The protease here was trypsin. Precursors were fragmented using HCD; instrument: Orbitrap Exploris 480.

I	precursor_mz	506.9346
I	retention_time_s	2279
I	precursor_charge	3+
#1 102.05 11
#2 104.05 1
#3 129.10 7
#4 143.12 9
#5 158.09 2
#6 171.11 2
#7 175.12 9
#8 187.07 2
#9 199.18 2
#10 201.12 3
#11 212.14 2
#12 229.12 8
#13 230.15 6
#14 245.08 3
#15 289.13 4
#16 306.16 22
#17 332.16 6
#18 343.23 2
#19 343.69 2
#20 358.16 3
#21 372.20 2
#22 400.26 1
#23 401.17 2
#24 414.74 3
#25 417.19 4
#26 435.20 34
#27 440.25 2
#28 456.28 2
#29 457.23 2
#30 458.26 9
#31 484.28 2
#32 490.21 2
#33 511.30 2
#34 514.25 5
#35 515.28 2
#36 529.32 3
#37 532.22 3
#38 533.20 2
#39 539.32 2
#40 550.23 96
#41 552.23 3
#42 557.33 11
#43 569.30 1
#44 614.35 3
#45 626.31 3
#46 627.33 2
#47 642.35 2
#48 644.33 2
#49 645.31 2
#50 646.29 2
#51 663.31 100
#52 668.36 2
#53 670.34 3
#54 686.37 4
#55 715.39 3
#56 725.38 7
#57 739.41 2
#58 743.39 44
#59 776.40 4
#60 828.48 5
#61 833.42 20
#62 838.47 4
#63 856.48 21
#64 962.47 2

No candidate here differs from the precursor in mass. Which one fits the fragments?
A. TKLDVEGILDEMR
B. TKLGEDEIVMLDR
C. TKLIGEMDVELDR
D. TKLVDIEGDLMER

TKLDVEGILDEMR, candidate A. The number of matched b and y ions is 18 for A, 5 for B, 3 for C and 9 for D.

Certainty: firm
Fragment ions: imm E (102.05); imm M (104.05); int(GI-28) (143.12); y(1)-17 (158.09); int(GI) (171.11); y(1) (175.12); int(EG) (187.07); int(LD-28) (201.12); b(2)-18 (212.14); int(LD) (229.12); b(2) (230.15); int(DE) (245.08); y(2)-17 (289.13); y(2) (306.16); y(5)^2 (332.16); b(3) (343.23); b(6)^2 (343.69); int(LDE) (358.16); b(7)^2 (372.20); int(DVEG) (401.17); y(3)-18 (417.19); y(3) (435.20); b(4)-18 (440.25); int(KLDV) (456.28); int(LDVE) (457.23); b(4) (458.26); y(4)-18 (532.22); y(4)-17 (533.20); b(5)-18 (539.32); y(4) (550.23); b(5) (557.33); y(5)-18 (645.31); y(5)-17 (646.29); y(5) (663.31); b(6)-18 (668.36); b(6) (686.37); a(7) (715.39); b(7)-18 (725.38); b(7) (743.39); y(6) (776.40); a(8) (828.48); y(7) (833.42); b(8)-18 (838.47); b(8) (856.48); y(8) (962.47)